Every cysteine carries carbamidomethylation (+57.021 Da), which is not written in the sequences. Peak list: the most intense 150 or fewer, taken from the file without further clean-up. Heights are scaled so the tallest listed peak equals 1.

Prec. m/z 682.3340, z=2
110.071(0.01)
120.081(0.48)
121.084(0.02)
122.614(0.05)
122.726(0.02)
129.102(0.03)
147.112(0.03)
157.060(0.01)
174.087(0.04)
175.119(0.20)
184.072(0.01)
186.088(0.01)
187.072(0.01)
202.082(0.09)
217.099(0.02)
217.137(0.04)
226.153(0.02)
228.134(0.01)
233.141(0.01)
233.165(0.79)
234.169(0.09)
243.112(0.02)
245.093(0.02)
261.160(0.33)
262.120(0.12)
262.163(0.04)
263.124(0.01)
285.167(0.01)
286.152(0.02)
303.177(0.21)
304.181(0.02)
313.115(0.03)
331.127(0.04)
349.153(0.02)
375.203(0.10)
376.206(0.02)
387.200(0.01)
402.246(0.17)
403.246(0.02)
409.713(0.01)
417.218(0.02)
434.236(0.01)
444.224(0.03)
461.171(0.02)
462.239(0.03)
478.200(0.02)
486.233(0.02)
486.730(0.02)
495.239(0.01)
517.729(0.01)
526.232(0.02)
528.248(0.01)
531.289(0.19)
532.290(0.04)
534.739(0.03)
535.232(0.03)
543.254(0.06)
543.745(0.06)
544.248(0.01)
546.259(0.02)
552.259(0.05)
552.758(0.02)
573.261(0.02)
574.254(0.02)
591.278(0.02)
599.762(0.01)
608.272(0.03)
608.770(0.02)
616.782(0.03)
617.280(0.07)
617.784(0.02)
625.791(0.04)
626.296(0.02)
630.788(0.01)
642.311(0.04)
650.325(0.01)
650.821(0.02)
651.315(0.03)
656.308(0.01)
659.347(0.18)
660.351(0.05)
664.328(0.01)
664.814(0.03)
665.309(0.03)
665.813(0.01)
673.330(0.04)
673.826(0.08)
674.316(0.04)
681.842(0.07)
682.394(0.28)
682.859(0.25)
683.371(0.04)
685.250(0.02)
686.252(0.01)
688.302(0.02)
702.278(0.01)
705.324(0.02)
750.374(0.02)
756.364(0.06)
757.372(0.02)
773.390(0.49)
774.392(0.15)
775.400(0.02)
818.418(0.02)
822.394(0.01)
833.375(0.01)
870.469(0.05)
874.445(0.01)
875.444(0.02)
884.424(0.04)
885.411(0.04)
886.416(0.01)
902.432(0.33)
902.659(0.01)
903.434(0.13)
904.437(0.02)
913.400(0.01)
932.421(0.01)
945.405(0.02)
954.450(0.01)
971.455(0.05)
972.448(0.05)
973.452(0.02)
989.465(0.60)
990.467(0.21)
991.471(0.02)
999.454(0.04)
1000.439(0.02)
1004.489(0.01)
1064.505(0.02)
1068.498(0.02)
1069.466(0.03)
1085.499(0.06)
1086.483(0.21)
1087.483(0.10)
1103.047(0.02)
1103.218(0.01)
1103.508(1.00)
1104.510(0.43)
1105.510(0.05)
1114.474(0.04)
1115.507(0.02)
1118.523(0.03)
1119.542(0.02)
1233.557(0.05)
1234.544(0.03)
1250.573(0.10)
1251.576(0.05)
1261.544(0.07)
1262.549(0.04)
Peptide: LFNSENQEVQR (confidence 0.99)
Chemical formula: C57H90N18O21
Calculated mass: 1362.6528 Da
Precursor error: +0.5 ppm
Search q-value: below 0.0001
Measured neutral mass: 1362.653 Da
Residues the ladder does not order: none
Fragment annotation: 175.12 y1, 303.18 y2, 402.25 y3, 531.29 y4, 659.35 y5, 773.39 y6, 387.20 y6++, 902.43 y7, 989.47 y8, 495.24 y8++, 1103.51 y9, 552.26 y9++, 1250.57 y10, 625.79 y10++, 261.16 b2, 375.20 b3, 462.24 b4, 591.28 b5, 705.32 b6, 833.38 b7, 285.17 y2-H2O, 286.15 y2-NH3, 756.36 y6-NH3, 884.42 y7-H2O, 885.41 y7-NH3, 971.46 y8-H2O, 486.23 y8-H2O++, 1085.50 y9-H2O, 1086.48 y9-NH3, 543.25 y9-H2O++, 543.75 y9-NH3++, 1233.56 y10-NH3, 616.78 y10-H2O++, 617.28 y10-NH3++, 444.22 b4-H2O, 574.25 b5-NH3, 233.17 a2, 673.33 parent-H2O++, 673.83 parent-NH3++, 174.09 int(NS-CO), 184.07 int(NS-H2O), 202.08 int(NS), 228.13 int(VQ), 262.12 int(FN), 313.12 int(NSE-H2O), 331.13 int(NSE), 349.15 int(FNS), 120.08 imm F, 121.08 imm F isotope, 234.17 a2 isotope, 262.16 b2 isotope, 263.12 int(FN) isotope, 304.18 y2 isotope, 376.21 b3 isotope, 403.25 y3 isotope, 532.29 y4 isotope, 544.25 y9-NH3++ isotope, 552.76 y9++ isotope, 617.78 y10-NH3++ isotope, 626.30 y10++ isotope, 660.35 y5 isotope, 757.37 y6-NH3 isotope, 774.39 y6 isotope, 775.40 y6 2nd isotope, 886.42 y7-NH3 isotope, 903.43 y7 isotope, 904.44 y7 2nd isotope, 990.47 y8 isotope, 991.47 y8 2nd isotope, 1087.48 y9-NH3 isotope, 1104.51 y9 isotope, 1105.51 y9 2nd isotope, 1251.58 y10 isotope

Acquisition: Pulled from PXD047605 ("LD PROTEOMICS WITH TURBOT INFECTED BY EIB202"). The biological source of the sample is Scophthalmus maximus. The sample: material: liver lipid droplets; time: 48 hours post-injection; treatment: PBS injection (control). The protease here was trypsin. The measurements used Q Exactive HF as the mass spectrometer and HCD for fragmentation.